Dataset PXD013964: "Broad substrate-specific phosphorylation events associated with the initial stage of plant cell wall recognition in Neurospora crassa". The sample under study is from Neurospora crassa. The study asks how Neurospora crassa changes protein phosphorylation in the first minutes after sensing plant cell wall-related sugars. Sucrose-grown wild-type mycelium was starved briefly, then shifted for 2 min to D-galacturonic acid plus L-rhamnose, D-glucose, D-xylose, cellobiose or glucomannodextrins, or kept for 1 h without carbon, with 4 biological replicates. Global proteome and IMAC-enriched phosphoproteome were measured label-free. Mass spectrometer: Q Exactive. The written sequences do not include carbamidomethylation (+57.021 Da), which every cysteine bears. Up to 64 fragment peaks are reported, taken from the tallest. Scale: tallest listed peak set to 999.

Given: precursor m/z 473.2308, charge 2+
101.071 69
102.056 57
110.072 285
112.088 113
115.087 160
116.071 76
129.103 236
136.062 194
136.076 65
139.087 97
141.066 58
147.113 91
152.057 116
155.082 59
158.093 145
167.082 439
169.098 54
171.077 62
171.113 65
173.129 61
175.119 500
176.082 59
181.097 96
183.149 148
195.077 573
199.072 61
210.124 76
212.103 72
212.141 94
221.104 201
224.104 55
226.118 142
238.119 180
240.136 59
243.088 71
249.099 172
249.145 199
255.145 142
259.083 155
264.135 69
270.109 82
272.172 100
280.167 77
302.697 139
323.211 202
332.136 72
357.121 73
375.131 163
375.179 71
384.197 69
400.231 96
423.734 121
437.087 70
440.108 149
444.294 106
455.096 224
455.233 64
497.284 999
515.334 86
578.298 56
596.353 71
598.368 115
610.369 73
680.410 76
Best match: VT[+79.9663]PAPQPR
Confidence: 99%
PTMs: phosphorylation on T2
Precursor mass error: -1.1 ppm
Share of listed intensity explained: 27%
Bond coverage: 4 of 7
Observed mass: 944.447 Da
Assigned peaks:
mz,ion
175.119,y1
272.172,y2
400.231,y3
497.284,y4
249.145,y4^2
158.093,y1-NH3
255.145,y2-NH3
280.167,b3-H3PO4
101.071,imm. Q
112.088,imm. R-NH3